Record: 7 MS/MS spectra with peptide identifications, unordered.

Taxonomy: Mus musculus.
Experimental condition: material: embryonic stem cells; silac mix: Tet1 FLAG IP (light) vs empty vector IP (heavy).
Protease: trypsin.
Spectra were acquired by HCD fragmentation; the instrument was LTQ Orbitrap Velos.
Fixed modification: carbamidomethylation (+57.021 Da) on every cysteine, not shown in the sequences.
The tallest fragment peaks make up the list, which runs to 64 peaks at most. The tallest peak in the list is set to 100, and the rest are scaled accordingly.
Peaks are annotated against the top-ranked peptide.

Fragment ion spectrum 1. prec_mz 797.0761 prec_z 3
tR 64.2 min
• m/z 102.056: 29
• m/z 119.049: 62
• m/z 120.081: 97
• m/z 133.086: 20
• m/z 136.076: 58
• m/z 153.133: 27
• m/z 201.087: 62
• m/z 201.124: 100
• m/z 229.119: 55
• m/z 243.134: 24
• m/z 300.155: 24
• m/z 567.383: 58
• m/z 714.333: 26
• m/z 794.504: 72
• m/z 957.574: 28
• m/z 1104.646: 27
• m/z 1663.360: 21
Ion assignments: 102.056 -> imm. E, 120.081 -> imm. F, 136.076 -> imm. Y, 153.133 -> y1, 201.087 -> internal AE, 201.124 -> a2, 229.119 -> b2, 243.134 -> internal LE, 300.155 -> b3, 567.383 -> y5, 714.333 -> b7, 794.504 -> y7, 957.574 -> y8, 1104.646 -> y9
Candidate: DLAEEGVLEEAEFYNITSLIK(+6.02)
Assignment confidence: very likely, 90%
Molecular formula: C101[13C]6H167N23O38
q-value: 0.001
Precursor neutral mass: 2388.206 Da

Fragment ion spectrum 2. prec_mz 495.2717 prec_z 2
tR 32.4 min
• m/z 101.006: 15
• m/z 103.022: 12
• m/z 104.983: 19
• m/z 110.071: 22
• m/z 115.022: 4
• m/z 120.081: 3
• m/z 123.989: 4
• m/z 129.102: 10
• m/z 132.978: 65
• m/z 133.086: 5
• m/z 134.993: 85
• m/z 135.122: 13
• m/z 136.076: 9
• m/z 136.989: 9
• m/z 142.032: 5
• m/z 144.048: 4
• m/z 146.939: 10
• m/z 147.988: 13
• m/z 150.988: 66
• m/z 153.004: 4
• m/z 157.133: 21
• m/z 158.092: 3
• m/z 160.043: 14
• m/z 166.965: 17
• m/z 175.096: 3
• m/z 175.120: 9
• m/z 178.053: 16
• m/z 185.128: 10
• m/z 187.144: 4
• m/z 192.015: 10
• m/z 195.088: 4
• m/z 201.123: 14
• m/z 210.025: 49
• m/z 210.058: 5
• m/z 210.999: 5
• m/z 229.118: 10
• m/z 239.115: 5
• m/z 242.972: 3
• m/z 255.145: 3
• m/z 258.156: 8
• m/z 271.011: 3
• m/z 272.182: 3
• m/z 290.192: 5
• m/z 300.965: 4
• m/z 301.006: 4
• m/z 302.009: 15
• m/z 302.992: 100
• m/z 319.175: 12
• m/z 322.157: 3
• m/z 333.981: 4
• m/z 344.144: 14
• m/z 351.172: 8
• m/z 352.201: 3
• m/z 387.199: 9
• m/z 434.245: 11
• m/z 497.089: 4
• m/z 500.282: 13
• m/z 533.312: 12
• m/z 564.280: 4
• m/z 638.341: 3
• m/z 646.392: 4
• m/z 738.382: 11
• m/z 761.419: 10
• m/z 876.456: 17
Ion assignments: 110.071 -> imm. H, 135.122 -> y1-18, 201.123 -> a2, 229.118 -> b2, 258.156 -> y5-18^2+, 272.182 -> y2-18, 290.192 -> y2, 344.144 -> b3, 434.245 -> y4, 533.312 -> y5, 646.392 -> y6, 761.419 -> y7, 876.456 -> y8
Candidate: IDDIVSGHK(+6.02)
Assignment confidence: very likely, 90%
Molecular formula: C36[13C]6H70N12O15
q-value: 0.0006
Precursor neutral mass: 988.529 Da

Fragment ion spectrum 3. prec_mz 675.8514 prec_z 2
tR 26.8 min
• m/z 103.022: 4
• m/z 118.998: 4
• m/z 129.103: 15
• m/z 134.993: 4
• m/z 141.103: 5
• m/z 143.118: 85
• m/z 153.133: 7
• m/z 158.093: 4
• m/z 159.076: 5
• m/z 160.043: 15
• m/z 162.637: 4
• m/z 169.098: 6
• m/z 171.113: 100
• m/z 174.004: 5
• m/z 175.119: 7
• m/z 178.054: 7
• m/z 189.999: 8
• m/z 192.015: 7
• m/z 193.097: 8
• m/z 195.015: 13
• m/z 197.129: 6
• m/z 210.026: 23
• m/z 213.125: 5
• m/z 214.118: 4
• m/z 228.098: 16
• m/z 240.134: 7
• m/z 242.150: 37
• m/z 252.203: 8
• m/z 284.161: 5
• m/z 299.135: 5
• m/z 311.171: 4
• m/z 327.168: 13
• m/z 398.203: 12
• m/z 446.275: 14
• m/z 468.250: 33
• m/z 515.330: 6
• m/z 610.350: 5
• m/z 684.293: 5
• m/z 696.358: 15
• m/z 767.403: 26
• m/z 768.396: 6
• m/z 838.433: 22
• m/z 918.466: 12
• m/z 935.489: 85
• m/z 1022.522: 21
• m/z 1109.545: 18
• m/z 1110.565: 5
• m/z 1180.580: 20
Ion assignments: 141.103 -> internal PA-28, 143.118 -> a2, 153.133 -> y1, 159.076 -> internal AS, 169.098 -> internal PA, 171.113 -> b2, 240.134 -> internal PAA, 242.150 -> b3, 252.203 -> y2, 311.171 -> b4-18, 327.168 -> internal SPAA, 398.203 -> b5-18, 468.250 -> y9^2+, 696.358 -> y6, 767.403 -> y7, 838.433 -> y8, 918.466 -> y9-17, 935.489 -> y9, 1022.522 -> y10, 1109.545 -> y11, 1180.580 -> y12
Candidate: AVASSPAANNSEVK(+6.02)
Assignment confidence: near certain, 99%
Molecular formula: C49[13C]6H93N17O22
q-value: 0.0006
Precursor neutral mass: 1349.688 Da

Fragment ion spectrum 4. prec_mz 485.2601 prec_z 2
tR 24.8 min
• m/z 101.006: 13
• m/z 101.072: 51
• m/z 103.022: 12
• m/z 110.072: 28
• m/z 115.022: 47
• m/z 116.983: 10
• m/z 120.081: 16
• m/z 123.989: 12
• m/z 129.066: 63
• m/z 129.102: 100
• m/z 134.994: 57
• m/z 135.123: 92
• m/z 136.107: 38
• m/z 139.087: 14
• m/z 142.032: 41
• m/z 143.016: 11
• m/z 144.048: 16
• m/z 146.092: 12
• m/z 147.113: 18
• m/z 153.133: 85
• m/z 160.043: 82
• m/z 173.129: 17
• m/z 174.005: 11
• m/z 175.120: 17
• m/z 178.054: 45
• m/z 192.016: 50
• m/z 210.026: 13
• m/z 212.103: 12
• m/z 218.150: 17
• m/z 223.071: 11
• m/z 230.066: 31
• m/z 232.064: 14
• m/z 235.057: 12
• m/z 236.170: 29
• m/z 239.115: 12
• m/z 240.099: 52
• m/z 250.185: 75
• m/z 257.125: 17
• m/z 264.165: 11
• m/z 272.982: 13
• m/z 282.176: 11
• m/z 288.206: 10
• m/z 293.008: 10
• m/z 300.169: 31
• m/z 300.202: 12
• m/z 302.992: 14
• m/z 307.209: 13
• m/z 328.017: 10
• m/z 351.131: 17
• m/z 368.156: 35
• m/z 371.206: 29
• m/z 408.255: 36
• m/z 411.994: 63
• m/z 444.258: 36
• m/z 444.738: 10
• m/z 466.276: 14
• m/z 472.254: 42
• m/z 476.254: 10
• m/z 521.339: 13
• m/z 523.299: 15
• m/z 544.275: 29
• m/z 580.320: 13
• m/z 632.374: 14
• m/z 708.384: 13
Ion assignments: 101.072 -> a1, 135.123 -> y1-18, 136.107 -> y1-17, 153.133 -> y1, 236.170 -> y2-64, 239.115 -> b2-18, 240.099 -> b2-17, 257.125 -> b2, 300.169 -> y2, 307.209 -> y3-64, 368.156 -> b3-17, 371.206 -> y3, 408.255 -> y4-64, 472.254 -> y4, 476.254 -> prec-18^2+, 521.339 -> y5-64
Candidate: QQQLTAM(+15.99)K(+6.02)
Assignment confidence: near certain, 99%
Molecular formula: C33[13C]6H70N12O14S
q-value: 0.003
Precursor neutral mass: 968.506 Da

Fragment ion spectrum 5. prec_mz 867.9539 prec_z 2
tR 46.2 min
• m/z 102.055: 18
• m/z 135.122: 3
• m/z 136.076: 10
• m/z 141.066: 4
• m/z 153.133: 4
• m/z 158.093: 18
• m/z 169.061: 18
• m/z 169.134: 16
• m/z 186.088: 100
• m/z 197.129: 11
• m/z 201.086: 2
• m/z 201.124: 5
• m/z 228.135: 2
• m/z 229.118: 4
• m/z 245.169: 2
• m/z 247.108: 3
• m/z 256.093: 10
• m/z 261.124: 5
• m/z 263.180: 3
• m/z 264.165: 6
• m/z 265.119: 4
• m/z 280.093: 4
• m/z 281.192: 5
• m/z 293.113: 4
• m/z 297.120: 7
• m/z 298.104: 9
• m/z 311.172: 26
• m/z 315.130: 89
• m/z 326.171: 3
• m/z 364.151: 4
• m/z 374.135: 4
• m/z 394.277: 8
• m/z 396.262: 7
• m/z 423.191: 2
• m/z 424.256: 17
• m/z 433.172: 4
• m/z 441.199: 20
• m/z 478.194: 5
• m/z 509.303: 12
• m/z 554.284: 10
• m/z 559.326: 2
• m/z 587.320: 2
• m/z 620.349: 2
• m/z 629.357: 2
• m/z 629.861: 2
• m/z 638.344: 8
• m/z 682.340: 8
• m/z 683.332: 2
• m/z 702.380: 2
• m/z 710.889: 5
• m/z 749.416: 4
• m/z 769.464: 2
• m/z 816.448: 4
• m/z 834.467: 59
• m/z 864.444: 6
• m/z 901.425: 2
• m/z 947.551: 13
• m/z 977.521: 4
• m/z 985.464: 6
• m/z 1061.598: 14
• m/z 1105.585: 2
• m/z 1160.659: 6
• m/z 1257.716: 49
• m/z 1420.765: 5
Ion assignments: 102.055 -> imm. E, 135.122 -> y1-18, 136.076 -> imm. Y, 153.133 -> y1, 158.093 -> a2, 169.061 -> b2-17, 169.134 -> internal PV-28, 186.088 -> b2, 197.129 -> internal PV, 201.086 -> internal AE, 201.124 -> internal VE-28, 228.135 -> internal NL, 229.118 -> internal VE, 261.124 -> internal YP, 263.180 -> y2-18, 264.165 -> y2-17, 265.119 -> internal EY-28, 281.192 -> y2, 293.113 -> internal EY, 297.120 -> b3-18, 298.104 -> b3-17, 311.172 -> internal PVN, 315.130 -> b3, 326.171 -> internal PVE, 364.151 -> internal AEY, 394.277 -> y3, 424.256 -> internal PVNL, 441.199 -> internal PVED, 478.194 -> b4, 509.303 -> y4, 554.284 -> internal PVEDI, 629.357 -> y11^2+, 629.861 -> y11^2+ isotope, 638.344 -> y5, 682.340 -> internal PVEDIQ, 702.380 -> y12-17^2+, 710.889 -> y12^2+, 834.467 -> y7, 947.551 -> y8, 1061.598 -> y9, 1160.659 -> y10, 1257.716 -> y11
Candidate: NAEYPVNLPVEDIQK(+6.02)
Assignment confidence: near certain, 99%
Molecular formula: C71[13C]6H121N19O26
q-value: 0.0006
Precursor neutral mass: 1733.893 Da

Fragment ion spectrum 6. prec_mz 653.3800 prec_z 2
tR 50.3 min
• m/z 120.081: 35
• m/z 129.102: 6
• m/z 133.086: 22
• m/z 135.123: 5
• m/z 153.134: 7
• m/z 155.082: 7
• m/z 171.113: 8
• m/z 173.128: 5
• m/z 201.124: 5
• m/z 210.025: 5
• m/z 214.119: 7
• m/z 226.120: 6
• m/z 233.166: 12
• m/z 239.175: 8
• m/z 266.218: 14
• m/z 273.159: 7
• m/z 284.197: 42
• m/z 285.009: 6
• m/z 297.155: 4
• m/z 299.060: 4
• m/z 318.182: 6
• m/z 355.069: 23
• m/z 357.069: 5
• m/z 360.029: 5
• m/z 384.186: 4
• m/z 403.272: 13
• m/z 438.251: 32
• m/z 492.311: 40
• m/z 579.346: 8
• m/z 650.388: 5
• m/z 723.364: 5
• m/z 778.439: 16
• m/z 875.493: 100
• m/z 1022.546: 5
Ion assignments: 120.081 -> imm. F, 135.123 -> y1-18, 153.134 -> y1, 155.082 -> internal PG, 171.113 -> b2, 226.120 -> internal PGA, 266.218 -> y2, 284.197 -> b3, 297.155 -> internal PGAA, 318.182 -> internal GLF, 384.186 -> internal PGAAS, 438.251 -> y9^2+, 492.311 -> y4, 579.346 -> y5, 650.388 -> y6, 778.439 -> y8, 875.493 -> y9
Candidate: LGLFPGAASPELK(+6.02)
Assignment confidence: near certain, 99%
Molecular formula: C55[13C]6H98N14O17
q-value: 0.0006
Precursor neutral mass: 1304.745 Da

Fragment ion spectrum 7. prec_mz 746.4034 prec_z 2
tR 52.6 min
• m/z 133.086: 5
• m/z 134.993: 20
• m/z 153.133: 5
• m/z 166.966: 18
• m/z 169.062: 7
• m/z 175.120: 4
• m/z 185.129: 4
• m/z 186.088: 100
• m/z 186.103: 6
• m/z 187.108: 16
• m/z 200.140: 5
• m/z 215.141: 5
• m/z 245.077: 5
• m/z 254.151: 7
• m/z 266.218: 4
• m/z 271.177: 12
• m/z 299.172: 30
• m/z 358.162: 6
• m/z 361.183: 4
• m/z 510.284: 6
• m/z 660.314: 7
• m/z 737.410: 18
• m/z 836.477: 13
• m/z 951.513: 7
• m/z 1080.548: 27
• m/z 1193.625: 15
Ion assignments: 153.133 -> y1, 169.062 -> b2-17, 186.088 -> b2, 245.077 -> internal ED, 266.218 -> y2, 271.177 -> a3, 299.172 -> b3, 358.162 -> internal LED, 510.284 -> y4, 737.410 -> y6, 836.477 -> y7, 951.513 -> y8, 1080.548 -> y9, 1193.625 -> y10
Candidate: ANILEDVNLDELK(+6.02)
Assignment confidence: near certain, 99%
Molecular formula: C58[13C]6H108N16O24
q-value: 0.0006
Precursor neutral mass: 1490.792 Da